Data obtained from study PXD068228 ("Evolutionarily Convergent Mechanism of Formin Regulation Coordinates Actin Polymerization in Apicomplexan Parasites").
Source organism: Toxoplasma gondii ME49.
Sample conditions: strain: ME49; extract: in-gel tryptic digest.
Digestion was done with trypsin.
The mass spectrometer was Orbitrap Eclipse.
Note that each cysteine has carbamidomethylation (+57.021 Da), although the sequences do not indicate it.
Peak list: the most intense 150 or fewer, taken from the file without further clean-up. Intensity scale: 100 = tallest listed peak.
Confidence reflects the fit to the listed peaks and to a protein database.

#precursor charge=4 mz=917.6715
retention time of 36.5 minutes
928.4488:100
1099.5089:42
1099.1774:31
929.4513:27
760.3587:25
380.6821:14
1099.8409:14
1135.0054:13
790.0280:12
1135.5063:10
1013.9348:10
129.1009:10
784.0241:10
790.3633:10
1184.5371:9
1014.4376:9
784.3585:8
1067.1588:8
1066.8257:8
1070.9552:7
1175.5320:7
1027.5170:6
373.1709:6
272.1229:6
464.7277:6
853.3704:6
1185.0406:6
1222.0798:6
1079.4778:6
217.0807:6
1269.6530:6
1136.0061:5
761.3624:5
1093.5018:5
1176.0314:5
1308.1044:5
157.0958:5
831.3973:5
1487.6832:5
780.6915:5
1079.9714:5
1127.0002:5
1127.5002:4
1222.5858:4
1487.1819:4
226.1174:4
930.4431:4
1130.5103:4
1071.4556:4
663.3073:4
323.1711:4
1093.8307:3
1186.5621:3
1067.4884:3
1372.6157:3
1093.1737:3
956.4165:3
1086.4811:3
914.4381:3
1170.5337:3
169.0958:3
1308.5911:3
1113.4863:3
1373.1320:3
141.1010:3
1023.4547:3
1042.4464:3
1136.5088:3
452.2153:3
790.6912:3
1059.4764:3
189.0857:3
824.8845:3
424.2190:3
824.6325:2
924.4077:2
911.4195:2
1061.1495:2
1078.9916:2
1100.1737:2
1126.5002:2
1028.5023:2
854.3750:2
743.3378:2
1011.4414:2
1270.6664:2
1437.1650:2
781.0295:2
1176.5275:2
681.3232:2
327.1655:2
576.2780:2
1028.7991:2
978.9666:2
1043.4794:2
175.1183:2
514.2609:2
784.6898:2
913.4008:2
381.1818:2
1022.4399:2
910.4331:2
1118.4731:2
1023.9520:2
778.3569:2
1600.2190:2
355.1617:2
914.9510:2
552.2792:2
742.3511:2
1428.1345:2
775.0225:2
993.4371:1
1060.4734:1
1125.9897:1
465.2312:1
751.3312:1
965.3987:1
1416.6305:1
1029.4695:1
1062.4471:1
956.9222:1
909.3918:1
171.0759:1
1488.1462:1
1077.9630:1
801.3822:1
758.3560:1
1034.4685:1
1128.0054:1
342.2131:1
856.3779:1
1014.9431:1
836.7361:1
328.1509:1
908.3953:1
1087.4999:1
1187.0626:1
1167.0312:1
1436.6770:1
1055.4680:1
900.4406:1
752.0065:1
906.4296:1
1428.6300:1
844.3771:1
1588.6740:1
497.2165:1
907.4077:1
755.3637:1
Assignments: 175.1183: y1 +R; 576.2780: y5; 663.3073: y6 +S; 760.3587: y7 +P; 380.6821: y7++; 831.3973: y8 +A; 928.4488: y9 +P; 464.7277: y9++; 1027.5170: y10 +V; 514.2609: y10++; 1269.6530: y12 +NK; 914.4381: y17++; 978.9666: y18++ +E; 1043.4794: y19++ +E; 1078.9916: y20++ +A; 1186.5621: y22++ +SQ; 1222.0798: y23++ +A; 1308.1044: y25++ +GD; 1372.6157: y26++ +E; 1436.6770: y27++ +Q; 1487.1819: y28++ +T; 1034.4685: y29+++ +Q; 1066.8257: y30+++ +P; 1099.1774: y31+++ +P; 157.0958: b2 +GV; 272.1229: b3 +D; 373.1709: b4 +T; 1042.4464: b20++; 1077.9630: b21++ +A; 1093.1737: b32+++; 742.3511: y7-H2O; 743.3378: y7-NH3; 910.4331: y9-H2O; 911.4195: y9-NH3; 1428.1345: y27-NH3++; 355.1617: b4-H2O; 452.2153: b5-H2O; 778.3569: b8-H2O; 906.4296: b9-H2O; 907.4077: b9-NH3; 129.1009: a2; 913.4008: p-NH3++++; 141.1010: internal PA-CO; 169.0958: internal PA; 189.0857: internal DT-CO; 217.0807: internal DT; 226.1174: internal PQ; 323.1711: internal PPQ; 327.1655: internal PQT; 342.2131: internal NKV; 424.2190: internal TPPQ; 552.2792: internal PPQTQ; 681.3232: internal PPQTQE; 381.1818: y7++ 13C; 465.2312: y9++ 13C; 761.3624: y7 13C; 929.4513: y9 13C; 1067.1588: y30+++ 13C; 1067.4884: y30+++ 13C2; 1093.5018: b32+++ 13C; 1093.8307: b32+++ 13C2; 1099.5089: y31+++ 13C; 1099.8409: y31+++ 13C2; 1100.1737: y31+++ 13C3; 1187.0626: y22++ 13C; 1222.5858: y23++ 13C; 1270.6664: y12 13C; 1428.6300: y27-NH3++ 13C; 1487.6832: y28++ 13C
Interpretation: GVDTPPQTQEGDASQAEESRAEDNKVPAPSGQSER
Probability correct: 99%
Could also be: nothing close
Share of listed intensity explained: 63% | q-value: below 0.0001 | Protein match: Uncharacterized protein (TGME49_221870, S8GJI9) | Position in protein: 308-342 | Species: Toxoplasma gondii | Residues the ladder does not order: G1-V2, G11-D12, S14-Q15, S19-R20, E22-D23, N24-K25, G31-Q32, S33-E34